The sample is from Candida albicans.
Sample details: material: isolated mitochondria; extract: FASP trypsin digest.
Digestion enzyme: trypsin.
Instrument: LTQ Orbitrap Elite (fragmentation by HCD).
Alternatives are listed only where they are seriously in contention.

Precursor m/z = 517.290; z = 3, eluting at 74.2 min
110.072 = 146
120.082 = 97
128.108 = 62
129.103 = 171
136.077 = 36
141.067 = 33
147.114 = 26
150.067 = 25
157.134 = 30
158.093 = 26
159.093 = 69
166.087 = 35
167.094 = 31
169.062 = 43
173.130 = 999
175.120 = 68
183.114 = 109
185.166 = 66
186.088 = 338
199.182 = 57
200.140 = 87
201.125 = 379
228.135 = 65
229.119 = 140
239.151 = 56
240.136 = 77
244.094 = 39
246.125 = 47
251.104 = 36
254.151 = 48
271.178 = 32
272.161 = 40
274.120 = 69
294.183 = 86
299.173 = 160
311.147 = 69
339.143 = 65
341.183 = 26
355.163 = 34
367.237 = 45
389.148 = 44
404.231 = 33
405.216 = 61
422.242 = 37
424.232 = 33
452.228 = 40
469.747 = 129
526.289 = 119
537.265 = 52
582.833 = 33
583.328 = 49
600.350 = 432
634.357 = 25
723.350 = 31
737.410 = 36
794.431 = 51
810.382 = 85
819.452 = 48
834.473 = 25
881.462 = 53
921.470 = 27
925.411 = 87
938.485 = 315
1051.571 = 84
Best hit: SIANLIGSGHPTLNR
Confidence: 0.99
Mods: none
Formula: C66H112N22O21
Monoisotopic mass: 1548.8372 Da
Share of listed intensity explained: 64%
Protein match: Trans-hexaprenyltranstransferase (CAALFM_CR00570WA, A0A1D8PRR4)
Location: 64-78
Neutral mass: 1548.848 Da
Fragment assignments:
110.072 = 146 "imm(H)"
120.082 = 97 "n/a"
128.108 = 62 "n/a"
129.103 = 171 "n/a"
136.077 = 36 "n/a"
141.067 = 33 "n/a"
147.114 = 26 "n/a"
150.067 = 25 "n/a"
157.134 = 30 "n/a"
158.093 = 26 "y1-17"
159.093 = 69 "n/a"
166.087 = 35 "n/a"
167.094 = 31 "n/a"
169.062 = 43 "n/a"
173.130 = 999 "a2"
175.120 = 68 "y1"
183.114 = 109 "b2-18"
185.166 = 66 "n/a"
186.088 = 338 "AN internal"
199.182 = 57 "n/a"
200.140 = 87 "NL-28 internal"
201.125 = 379 "b2"
228.135 = 65 "NL internal"
229.119 = 140 "n/a"
239.151 = 56 "n/a"
240.136 = 77 "n/a"
244.094 = 39 "n/a"
246.125 = 47 "n/a"
251.104 = 36 "n/a"
254.151 = 48 "b3-18"
271.178 = 32 "n/a"
272.161 = 40 "b3"
274.120 = 69 "n/a"
294.183 = 86 "n/a"
299.173 = 160 "IAN internal"
311.147 = 69 "n/a"
339.143 = 65 "GSGH internal"
341.183 = 26 "n/a"
355.163 = 34 "n/a"
367.237 = 45 "n/a"
389.148 = 44 "n/a"
404.231 = 33 "n/a"
405.216 = 61 "n/a"
422.242 = 37 "n/a"
424.232 = 33 "n/a"
452.228 = 40 "n/a"
469.747 = 129 "y9^2+"
526.289 = 119 "y10^2+"
537.265 = 52 "n/a"
582.833 = 33 "y11^2+"
583.328 = 49 "y5-17"
600.350 = 432 "y5"
634.357 = 25 "n/a"
723.350 = 31 "n/a"
737.410 = 36 "y6"
794.431 = 51 "y7"
810.382 = 85 "n/a"
819.452 = 48 "n/a"
834.473 = 25 "n/a"
881.462 = 53 "y8"
921.470 = 27 "n/a"
925.411 = 87 "n/a"
938.485 = 315 "y9"
1051.571 = 84 "y10"